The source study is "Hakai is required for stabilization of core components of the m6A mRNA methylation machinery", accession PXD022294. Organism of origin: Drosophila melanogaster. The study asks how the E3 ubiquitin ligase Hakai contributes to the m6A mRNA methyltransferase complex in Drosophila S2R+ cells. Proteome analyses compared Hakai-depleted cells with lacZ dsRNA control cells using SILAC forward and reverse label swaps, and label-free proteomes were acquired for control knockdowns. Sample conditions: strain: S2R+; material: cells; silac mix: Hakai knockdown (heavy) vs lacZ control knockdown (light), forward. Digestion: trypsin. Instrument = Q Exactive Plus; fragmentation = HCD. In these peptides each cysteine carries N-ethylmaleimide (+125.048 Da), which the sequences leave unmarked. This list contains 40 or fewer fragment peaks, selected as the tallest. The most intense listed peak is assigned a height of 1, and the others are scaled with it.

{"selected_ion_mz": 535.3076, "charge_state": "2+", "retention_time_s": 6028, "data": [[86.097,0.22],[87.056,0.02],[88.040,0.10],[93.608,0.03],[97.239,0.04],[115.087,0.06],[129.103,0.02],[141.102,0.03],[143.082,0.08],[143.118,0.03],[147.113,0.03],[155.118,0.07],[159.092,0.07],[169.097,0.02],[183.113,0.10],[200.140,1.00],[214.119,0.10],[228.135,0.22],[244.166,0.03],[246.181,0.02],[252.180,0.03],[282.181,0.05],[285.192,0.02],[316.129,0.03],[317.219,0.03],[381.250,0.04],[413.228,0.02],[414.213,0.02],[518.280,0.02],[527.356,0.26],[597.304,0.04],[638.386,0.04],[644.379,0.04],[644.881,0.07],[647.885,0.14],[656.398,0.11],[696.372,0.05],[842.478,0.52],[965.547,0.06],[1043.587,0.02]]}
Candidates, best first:
1. NIWEPLAVK [99%]
Share of listed intensity explained: 70%
Bond coverage: 6 of 8
From protein: T-complex protein 1 subunit gamma (CCT3, P48605)
Location: 493-501
Organism: Drosophila melanogaster
Precursor neutral mass: 1068.601 Da
Order not shown by the fragments: N1-I2, P5-L6
Marked peaks: 147.113: y1 | 246.181: y2 | 317.219: y3 | 527.356: y5 | 656.398: y6 | 842.478: y7 | 228.135: b2 | 414.213: b3 | 129.103: y1-18 | 638.386: y6-18 | 413.228: y7-17^2 | 87.056: a1 | 200.140: a2 | 282.181: internal PLA | 316.129: internal WE | 381.250: internal PLAV | 86.097: imm L/I | 159.092: imm W